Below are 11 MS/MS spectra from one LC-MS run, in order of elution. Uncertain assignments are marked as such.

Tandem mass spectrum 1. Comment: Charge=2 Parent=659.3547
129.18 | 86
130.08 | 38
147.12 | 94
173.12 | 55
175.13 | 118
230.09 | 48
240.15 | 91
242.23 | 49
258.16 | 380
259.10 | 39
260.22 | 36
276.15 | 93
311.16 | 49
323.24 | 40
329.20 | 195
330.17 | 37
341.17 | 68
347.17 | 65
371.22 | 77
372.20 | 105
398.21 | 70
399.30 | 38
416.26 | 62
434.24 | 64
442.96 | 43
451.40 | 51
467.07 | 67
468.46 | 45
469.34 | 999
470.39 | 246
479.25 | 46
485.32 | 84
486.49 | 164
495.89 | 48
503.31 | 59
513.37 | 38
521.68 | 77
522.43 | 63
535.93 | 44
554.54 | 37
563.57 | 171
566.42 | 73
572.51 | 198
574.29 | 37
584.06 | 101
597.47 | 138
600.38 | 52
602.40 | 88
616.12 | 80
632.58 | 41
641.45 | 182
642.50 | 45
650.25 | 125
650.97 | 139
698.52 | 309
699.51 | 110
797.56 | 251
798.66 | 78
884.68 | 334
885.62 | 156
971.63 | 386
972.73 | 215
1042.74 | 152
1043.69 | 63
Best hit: SSTASSVTKPPQK (99%)
PTMs: none
Monoisotopic mass: 1316.6936 Da
Precursor mass error: +1.0 ppm
Matched intensity: 73%
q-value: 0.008
Organism: Toxoplasma gondii
Residues the ladder does not order: P11-K13
Fragment ions:
129.18: y1-H2O
147.12: a2 or y1
175.13: b2
258.16: b3-H2O
276.15: b3
329.20: b4-H2O
347.17: b4
372.20: y3
416.26: b5-H2O
434.24: b5
442.96: y8++
451.40: y4-H2O
469.34: y4
470.39: y4 M+1
486.49: y9++
503.31: b6-H2O
563.57: y11-H2O++
572.51: y11++
597.47: y5
602.40: b7-H2O
650.25: prec-H2O++
698.52: y6
699.51: y6 M+1
797.56: y7
798.66: y7 M+1
884.68: y8
885.62: y8 M+1
971.63: y9
972.73: y9 M+1
1042.74: y10

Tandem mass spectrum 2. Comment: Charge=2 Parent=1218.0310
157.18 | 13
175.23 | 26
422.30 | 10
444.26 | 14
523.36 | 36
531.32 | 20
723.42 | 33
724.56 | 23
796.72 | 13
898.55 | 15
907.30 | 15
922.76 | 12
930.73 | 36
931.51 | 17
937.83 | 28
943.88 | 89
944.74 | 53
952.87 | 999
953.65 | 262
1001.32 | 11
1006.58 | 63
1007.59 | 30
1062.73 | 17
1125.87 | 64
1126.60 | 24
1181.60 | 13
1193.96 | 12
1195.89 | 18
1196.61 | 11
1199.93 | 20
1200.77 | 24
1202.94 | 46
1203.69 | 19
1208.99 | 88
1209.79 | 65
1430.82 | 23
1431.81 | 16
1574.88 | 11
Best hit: SPGSSDPSQGSPTSRPGEAETSC(+57.02)R isolated at M+1 (90%)
PTMs: carbamidomethylation on C23
Monoisotopic mass: 2433.0463 Da
Matched intensity: 61%
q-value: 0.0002
Organism: Toxoplasma gondii
Residues the ladder does not order: S1-P2, G3-D6, P7-R15, P16-E18, A19-E20, S22-C23
Fragment ions:
175.23: y1
422.30: y3
523.36: y4
531.32: b6
723.42: y6
943.88: y18-H2O++ or y18-NH3++
952.87: y18++
1006.58: y9
1007.59: y9 M+1
1125.87: y22++
1430.82: y13-NH3
1431.81: y13-NH3 M+1

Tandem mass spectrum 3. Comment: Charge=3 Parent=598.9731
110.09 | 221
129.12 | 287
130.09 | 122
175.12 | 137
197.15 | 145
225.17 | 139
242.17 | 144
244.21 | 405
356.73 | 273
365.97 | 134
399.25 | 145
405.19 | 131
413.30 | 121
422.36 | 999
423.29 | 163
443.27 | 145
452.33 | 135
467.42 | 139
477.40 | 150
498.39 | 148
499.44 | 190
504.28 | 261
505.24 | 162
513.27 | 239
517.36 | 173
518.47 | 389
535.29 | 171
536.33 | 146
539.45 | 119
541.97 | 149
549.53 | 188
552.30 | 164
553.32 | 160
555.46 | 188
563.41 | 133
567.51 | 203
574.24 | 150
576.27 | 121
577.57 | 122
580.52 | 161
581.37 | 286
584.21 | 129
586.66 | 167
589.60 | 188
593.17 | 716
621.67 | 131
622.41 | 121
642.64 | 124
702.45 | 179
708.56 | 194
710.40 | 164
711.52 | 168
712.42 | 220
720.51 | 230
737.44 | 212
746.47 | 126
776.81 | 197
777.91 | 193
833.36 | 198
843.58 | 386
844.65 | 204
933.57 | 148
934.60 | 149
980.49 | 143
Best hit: QLHSSPSVDPNKKEDL isolated at M+1 (99%)
PTMs: none
Monoisotopic mass: 1792.8955 Da
Matched intensity: 27%
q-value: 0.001
Organism: Toxoplasma gondii
Residues the ladder does not order: Q1-L2, P6-S7, V8-D9, N11-K12, K13-L16
Fragment ions:
110.09: Imm-H
242.17: b2
422.36: y7++
504.28: y4
518.47: y14+++
535.29: b5-H2O
621.67: y11++
708.56: y13++
737.44: b7
746.47: y6
843.58: y7
844.65: y7 M+1

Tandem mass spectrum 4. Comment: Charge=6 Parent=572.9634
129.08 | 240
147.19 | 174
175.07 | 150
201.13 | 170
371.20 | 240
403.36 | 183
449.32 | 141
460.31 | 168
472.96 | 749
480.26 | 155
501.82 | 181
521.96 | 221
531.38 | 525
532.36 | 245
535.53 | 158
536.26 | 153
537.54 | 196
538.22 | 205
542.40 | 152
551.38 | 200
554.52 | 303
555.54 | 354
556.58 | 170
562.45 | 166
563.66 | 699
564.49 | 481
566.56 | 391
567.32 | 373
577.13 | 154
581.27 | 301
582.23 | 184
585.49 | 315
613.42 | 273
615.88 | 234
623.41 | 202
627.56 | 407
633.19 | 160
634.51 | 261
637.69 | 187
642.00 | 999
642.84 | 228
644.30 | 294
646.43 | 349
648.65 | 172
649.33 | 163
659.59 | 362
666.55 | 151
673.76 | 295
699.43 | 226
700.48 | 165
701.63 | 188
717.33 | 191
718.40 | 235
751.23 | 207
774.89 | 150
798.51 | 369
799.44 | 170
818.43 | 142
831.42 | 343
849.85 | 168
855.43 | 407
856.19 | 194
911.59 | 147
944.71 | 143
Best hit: KGEEHHVQHLLNVHAASHGPAAQGGAGPLGAGAQK isolated at M+1 (85%) or other (15%)
PTMs: none
Monoisotopic mass: 3430.7355 Da
Matched intensity: 20%
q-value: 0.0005
Organism: Toxoplasma gondii
Residues the ladder does not order: K1-H5, V7-S17, H18-P20, A21-G25, G27-P28, G30-A31, G32-Q34
Fragment ions:
147.19: y1
403.36: y4
531.38: y6
532.36: y6 M+1
581.27: b5
627.56: y15++
644.30: y7
718.40: b6
798.51: y9
855.43: b25+++
944.71: b17++

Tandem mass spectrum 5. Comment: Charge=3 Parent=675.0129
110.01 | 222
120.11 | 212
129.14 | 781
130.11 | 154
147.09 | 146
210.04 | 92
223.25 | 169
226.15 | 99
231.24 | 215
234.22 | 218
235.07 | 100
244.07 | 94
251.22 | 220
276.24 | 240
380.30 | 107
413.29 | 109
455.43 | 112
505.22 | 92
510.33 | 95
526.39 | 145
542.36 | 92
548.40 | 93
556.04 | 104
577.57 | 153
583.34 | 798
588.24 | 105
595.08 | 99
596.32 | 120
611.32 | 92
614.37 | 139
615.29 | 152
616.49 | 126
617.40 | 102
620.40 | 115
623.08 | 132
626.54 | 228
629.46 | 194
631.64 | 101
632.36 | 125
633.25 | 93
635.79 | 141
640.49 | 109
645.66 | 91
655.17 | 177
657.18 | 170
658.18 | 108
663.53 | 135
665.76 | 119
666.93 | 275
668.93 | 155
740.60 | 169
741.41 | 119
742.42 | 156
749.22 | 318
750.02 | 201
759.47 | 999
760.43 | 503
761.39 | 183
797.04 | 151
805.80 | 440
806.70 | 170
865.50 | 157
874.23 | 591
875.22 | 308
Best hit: FKHLSFFNNKPNENASK isolated at M+1 (99%)
PTMs: none
Monoisotopic mass: 2021.0119 Da
Matched intensity: 44%
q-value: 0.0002
Organism: Toxoplasma gondii
Residues the ladder does not order: F1-K2, S5-K10, P11-N12, E13-A15
Fragment ions:
110.01: Imm-H
120.11: Imm-F
129.14: y1-H2O
147.09: y1
234.22: y2
276.24: b2
413.29: b3
526.39: b4
548.40: y5
583.34: y15+++
668.93: prec-H2O+++
742.42: b6-H2O or y7-NH3
749.22: y13++
759.47: y7
805.80: y14++
874.23: y15++

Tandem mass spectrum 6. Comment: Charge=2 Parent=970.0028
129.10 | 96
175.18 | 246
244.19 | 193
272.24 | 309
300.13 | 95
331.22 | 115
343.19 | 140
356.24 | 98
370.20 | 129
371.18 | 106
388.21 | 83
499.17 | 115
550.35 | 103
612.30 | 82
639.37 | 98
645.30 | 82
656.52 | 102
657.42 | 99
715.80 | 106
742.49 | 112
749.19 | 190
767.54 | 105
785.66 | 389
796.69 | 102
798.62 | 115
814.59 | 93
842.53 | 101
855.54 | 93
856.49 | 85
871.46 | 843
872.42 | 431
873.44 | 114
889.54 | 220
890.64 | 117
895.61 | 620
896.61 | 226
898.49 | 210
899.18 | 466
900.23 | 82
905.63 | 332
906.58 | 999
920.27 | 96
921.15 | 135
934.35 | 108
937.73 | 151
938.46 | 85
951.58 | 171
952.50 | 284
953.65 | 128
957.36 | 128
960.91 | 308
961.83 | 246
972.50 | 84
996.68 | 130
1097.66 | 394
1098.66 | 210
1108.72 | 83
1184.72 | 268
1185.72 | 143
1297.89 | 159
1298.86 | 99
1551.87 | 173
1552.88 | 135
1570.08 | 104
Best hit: AAPSDAQLSPTSRPEVSPK isolated at M+1 (99%)
PTMs: none
Monoisotopic mass: 1936.9854 Da
Matched intensity: 22%
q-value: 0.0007
Organism: Toxoplasma gondii
Residues the ladder does not order: P3-D5, A6-Q7, T11-R13, P14-V16, P18-K19
Fragment ions:
129.10: y1-H2O
244.19: y2
331.22: y3
639.37: y6-NH3
656.52: y6
749.19: y14++
898.49: y17++
938.46: b10
960.91: prec-H2O++
1097.66: y10
1098.66: y10 M+1
1184.72: y11
1185.72: y11 M+1
1297.89: y12
1298.86: y12 M+1

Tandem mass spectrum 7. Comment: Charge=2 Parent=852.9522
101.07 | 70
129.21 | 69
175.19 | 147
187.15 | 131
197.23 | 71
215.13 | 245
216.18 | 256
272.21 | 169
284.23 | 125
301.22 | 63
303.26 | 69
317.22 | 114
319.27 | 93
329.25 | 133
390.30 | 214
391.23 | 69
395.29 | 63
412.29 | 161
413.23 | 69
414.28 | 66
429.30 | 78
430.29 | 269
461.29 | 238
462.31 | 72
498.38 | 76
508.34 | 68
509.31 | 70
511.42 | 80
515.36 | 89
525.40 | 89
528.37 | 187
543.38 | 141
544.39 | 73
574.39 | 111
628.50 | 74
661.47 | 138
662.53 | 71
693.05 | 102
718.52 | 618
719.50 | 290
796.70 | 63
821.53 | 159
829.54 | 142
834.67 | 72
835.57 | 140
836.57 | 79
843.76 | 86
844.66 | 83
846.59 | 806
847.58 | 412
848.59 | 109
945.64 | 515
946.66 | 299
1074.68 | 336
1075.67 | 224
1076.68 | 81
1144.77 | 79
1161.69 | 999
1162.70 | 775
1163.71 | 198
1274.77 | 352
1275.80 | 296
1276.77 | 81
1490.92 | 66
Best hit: LTSQLSEVQGSLASQR isolated at M+1 (99%)
PTMs: none
Monoisotopic mass: 1702.8850 Da
Matched intensity: 75%
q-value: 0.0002
Organism: Toxoplasma gondii
Residues the ladder does not order: L1-T2, S3-Q4
Fragment ions:
175.19: y1
187.15: a2
197.23: b2-H2O
215.13: b2
284.23: b3-H2O
303.26: y2
390.30: y3
391.23: y3 M+1
412.29: b4-H2O
430.29: b4
461.29: y4
462.31: y4 M+1
515.36: a5
525.40: b5-H2O
543.38: b5
574.39: y5
661.47: y6
662.53: y6 M+1
693.05: y13-H2O++
718.52: y7
719.50: y7 M+1
829.54: y8-NH3
843.76: prec-H2O++
846.59: y8
847.58: y8 M+1
945.64: y9
946.66: y9 M+1
1074.68: y10
1075.67: y10 M+1
1144.77: y11-NH3
1161.69: y11
1162.70: y11 M+1
1274.77: y12
1275.80: y12 M+1

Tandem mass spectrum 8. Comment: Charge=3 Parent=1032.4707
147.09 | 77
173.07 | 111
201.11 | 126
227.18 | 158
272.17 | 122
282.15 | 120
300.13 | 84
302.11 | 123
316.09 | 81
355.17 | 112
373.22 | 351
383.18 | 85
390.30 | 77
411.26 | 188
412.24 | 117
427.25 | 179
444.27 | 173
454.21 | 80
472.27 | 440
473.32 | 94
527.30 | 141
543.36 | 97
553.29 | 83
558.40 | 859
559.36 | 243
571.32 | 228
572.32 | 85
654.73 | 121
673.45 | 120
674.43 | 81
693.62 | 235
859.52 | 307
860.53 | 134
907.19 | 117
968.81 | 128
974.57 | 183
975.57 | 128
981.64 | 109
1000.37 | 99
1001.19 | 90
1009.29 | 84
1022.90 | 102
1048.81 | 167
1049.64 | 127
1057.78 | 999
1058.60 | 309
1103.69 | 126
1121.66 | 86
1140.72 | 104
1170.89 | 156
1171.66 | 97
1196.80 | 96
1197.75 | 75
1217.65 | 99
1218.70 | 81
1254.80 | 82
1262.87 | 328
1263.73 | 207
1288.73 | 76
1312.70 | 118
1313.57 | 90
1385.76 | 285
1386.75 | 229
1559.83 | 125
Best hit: GDEAVVPSPEPPSSSVSSPANEDGEDPAGSVK isolated at M+1 (98%)
PTMs: none
Monoisotopic mass: 3093.3898 Da
Matched intensity: 66%
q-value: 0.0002
Organism: Toxoplasma gondii
Residues the ladder does not order: G1-D2, P7-S8, P9-E10, P12-V16, G24-E25, P27-A28, G29-V31
Fragment ions:
147.09: y1
173.07: b2
302.11: b3
355.17: b4-H2O
373.22: b4
390.30: y4
444.27: a5 or y5-NH3
454.21: b5-H2O
472.27: b5
473.32: b5 M+1
543.36: a6
553.29: b6-H2O
558.40: y6
559.36: y6 M+1
571.32: b6
572.32: b6 M+1
673.45: y7
693.62: y14++
859.52: y9
860.53: y9 M+1
974.57: y10
975.57: y10 M+1
981.64: b10
1009.29: y21++
1057.78: y22++
1103.69: y11
1170.89: y24++
1217.65: y12
1218.70: y12 M+1
1262.87: y26++
1288.73: y13
1385.76: y14
1386.75: y14 M+1
1559.83: y16

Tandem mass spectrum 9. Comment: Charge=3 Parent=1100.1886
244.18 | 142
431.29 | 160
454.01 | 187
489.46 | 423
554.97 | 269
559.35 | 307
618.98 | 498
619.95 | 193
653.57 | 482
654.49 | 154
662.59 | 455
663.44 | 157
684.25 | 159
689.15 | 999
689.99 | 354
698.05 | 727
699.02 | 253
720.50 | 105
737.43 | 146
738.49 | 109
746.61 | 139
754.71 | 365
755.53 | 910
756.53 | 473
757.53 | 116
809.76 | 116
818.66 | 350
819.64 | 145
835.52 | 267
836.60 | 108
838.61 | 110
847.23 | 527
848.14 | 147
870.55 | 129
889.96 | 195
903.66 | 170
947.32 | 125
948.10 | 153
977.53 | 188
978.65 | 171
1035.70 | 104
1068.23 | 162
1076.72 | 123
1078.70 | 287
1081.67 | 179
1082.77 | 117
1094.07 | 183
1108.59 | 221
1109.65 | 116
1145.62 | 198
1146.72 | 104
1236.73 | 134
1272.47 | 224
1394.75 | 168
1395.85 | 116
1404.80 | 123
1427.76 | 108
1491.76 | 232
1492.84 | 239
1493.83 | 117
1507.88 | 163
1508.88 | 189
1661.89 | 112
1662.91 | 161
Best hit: SRPELHDAAMQSAIQGLSGSDGAM(+15.99)DPVGAHFK isolated at M+2 (99%)
PTMs: oxidation on M24
Monoisotopic mass: 3295.5350 Da
Matched intensity: 61%
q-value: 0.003
Organism: Toxoplasma gondii
Residues the ladder does not order: S1-R2, P3-H6, G19-D21, G22-M24, P26-V27, G28-A29, H30-K32
Fragment ions:
244.18: b2
431.29: y3
454.01: b8++
489.46: b9++
554.97: b10++ or y17+++
559.35: y5
618.98: b11++
662.59: b12++
698.05: b13++
720.50: b6
746.61: y15++
754.71: b14++
755.53: y7
756.53: y7 M+1
818.66: b15++
835.52: b7
836.60: b7 M+1
847.23: b16++
870.55: y8
903.66: b17++
947.32: b18++
977.53: b9
1076.72: b21++
1108.59: b10
1109.65: b10 M+1
1145.62: y11
1146.72: y11 M+1
1236.73: b11
1394.75: b13
1395.85: b13 M+1
1404.80: y14
1491.76: y15
1492.84: y15 M+1
1507.88: b14
1508.88: b14 M+1
1661.89: y17

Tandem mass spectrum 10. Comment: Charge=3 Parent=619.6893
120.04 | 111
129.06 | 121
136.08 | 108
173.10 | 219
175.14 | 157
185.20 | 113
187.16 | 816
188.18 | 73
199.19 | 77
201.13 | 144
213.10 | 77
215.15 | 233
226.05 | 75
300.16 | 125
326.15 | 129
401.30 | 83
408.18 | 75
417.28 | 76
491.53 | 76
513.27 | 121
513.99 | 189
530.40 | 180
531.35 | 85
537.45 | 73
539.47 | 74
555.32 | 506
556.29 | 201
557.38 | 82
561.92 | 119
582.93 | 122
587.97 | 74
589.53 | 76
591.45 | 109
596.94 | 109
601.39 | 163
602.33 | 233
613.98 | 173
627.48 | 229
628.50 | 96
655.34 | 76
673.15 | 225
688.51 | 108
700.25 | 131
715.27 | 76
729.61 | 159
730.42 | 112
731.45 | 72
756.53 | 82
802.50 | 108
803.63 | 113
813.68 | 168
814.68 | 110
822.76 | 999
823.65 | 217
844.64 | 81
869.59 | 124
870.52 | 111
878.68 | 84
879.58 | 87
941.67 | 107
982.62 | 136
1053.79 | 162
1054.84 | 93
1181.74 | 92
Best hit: SLLIDKEAALNSALLER isolated at M+1 (99%)
PTMs: none
Monoisotopic mass: 1855.0415 Da
Matched intensity: 16%
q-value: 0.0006
Organism: Toxoplasma gondii
Residues the ladder does not order: S1-L2, D5-A9, L15-E16
Fragment ions:
173.10: a2
175.14: y1
201.13: b2
417.28: y3
513.27: y4-NH3
530.40: y4
531.35: y4 M+1
601.39: y5
688.51: y6
715.27: y13++
802.50: y7
941.67: b9

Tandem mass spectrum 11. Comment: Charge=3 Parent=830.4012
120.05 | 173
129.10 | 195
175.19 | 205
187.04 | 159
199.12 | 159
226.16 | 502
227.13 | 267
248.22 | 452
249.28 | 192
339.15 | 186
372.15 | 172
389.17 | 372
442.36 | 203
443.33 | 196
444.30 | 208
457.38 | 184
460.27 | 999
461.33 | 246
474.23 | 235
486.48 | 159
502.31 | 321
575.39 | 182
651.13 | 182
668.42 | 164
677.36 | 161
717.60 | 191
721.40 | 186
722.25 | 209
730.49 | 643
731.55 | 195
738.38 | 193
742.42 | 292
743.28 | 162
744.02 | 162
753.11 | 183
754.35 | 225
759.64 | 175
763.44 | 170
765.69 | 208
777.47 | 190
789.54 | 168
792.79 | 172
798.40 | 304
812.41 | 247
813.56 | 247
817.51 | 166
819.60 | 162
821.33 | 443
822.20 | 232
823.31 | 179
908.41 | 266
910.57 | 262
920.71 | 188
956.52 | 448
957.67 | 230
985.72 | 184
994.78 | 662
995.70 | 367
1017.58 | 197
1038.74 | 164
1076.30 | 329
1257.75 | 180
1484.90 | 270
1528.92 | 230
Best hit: LPQYPAATYPQN(+0.98)HVFWDPDTK (55%) or LPQYPAATYPQ(+0.98)NHVFWDPDTK (15%) or other (30%)
Localization is not certain.
Fragment ions (first sequence):
120.05: Imm-F
129.10: y1-H2O
248.22: y2
339.15: b3
442.36: y4-H2O
460.27: y4
461.33: y4 M+1
502.31: b4
575.39: y5
792.79: y20+++
908.41: y7
910.57: y15++
985.72: y17-H2O++
994.78: y17++
1076.30: y18++

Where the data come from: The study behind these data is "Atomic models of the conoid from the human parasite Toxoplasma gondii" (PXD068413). The sample derives from Toxoplasma gondii. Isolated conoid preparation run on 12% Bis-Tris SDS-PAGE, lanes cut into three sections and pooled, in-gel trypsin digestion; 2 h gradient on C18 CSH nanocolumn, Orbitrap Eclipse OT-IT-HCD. Proteolysis: trypsin. Measured on Orbitrap Eclipse. Expect fragment mass errors of up to 0.5 m/z.